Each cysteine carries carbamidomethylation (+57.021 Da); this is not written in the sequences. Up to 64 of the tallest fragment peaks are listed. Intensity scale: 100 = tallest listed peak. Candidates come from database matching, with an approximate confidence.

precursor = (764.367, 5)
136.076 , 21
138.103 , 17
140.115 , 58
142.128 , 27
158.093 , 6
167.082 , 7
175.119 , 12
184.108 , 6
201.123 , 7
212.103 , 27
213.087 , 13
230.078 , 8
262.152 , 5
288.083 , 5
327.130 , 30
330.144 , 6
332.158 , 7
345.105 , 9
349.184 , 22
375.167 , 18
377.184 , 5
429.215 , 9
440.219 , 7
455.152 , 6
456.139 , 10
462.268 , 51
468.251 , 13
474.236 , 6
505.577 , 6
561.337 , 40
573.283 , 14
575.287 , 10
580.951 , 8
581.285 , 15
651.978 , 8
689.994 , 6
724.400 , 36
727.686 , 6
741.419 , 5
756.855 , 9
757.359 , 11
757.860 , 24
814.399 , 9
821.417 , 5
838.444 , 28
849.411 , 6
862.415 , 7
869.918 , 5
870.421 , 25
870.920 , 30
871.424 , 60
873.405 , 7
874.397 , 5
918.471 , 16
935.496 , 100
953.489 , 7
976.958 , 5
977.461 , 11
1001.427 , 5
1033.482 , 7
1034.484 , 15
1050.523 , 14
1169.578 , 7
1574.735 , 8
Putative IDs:
#1 (+32.06)-HGGYQPSDEHK(+32.06)TDLNPDNLQGGDDLDPNYVLSSR	0.40
Interpreted peaks: 136.08 imm(Y), 142.13 a1, 158.09 y1-NH3, 175.12 y1, 184.11 NP-CO internal, 201.12 LS internal, 212.10 NP internal, 213.09 PD internal, 230.08 DN internal, 262.15 y2, 288.08 GDD internal, 327.13 NPD internal, 332.16 y3-NH3, 345.11 GGDD internal, 349.18 y3, 375.17 PNY internal, 377.18 NYV internal, 429.22 b4-H2O, 462.27 y4, 468.25 y8^2+, 474.24 PNYV internal, 561.34 y5, 575.29 b5, 724.40 y6, 821.42 y7-NH3, 838.44 y7, 874.40 b8, 918.47 y8-NH3, 935.50 y8, 1050.52 y9

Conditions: Organism of origin: Mus musculus. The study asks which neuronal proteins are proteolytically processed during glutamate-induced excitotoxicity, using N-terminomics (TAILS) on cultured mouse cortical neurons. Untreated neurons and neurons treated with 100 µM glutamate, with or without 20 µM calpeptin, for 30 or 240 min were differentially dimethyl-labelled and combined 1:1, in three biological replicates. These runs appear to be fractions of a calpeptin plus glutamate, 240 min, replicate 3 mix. The sample: strain: C57BL/6; material: primary cortical neurons (embryonic, 7 days in vitro); medium: neurobasal medium with B27; extract: N-terminal peptide enrichment (TAILS); fraction: fraction 2. Proteolysis: trypsin. Fragmentation was carried out by HCD, with LTQ Orbitrap as the instrument.